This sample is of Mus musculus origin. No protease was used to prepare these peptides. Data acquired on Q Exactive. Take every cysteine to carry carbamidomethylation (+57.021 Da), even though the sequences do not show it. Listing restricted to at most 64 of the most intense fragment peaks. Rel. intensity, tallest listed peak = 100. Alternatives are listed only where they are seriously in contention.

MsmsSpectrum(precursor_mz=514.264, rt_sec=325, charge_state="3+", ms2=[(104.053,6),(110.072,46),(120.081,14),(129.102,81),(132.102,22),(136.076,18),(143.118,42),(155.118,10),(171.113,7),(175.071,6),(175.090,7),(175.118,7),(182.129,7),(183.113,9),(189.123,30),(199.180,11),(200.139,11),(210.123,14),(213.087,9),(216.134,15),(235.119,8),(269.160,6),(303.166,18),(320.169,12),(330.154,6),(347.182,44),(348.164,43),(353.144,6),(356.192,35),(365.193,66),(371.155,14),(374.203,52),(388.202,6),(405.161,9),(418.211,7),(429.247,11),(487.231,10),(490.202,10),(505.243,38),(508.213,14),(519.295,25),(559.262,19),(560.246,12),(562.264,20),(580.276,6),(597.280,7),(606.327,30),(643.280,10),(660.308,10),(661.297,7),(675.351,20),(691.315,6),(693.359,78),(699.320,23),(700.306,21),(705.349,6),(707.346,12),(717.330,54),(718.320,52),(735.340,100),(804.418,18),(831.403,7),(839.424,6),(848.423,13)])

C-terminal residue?
Leucine or isoleucine, symbol L/I.

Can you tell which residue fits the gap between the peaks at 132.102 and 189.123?
A difference of 57.021 is observed; it matches glycine (G), residue mass 57.021.

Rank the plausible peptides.
#1 QVHPDTGISSKAMGI, 0.99

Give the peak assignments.
104.053 is imm(M) | 110.072 is imm(H) | 132.102 is y1 | 171.113 is y2-18 | 175.071 is SS internal | 189.123 is y2 | 200.139 is a2 | 210.123 is b2-18 | 213.087 is PD internal | 216.134 is SK internal | 235.119 is HP internal | 303.166 is SSK internal | 347.182 is y7^2 | 348.164 is b3-17 | 365.193 is b3 | 371.155 is PDTG internal | 374.203 is SSKA internal | 388.202 is KAMG internal | 418.211 is SKAM internal | 519.295 is y5 | 559.262 is b5-18 | 560.246 is b5-17 | 606.327 is y6 | 660.308 is b6-18 | 661.297 is b6-17 | 675.351 is y7-18 | 693.359 is y7 | 705.349 is b14^2 | 707.346 is a7 | 717.330 is b7-18 | 718.320 is b7-17 | 735.340 is b7 | 831.403 is b8-17 | 848.423 is b8

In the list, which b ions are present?
b3, b7, b8 and b14.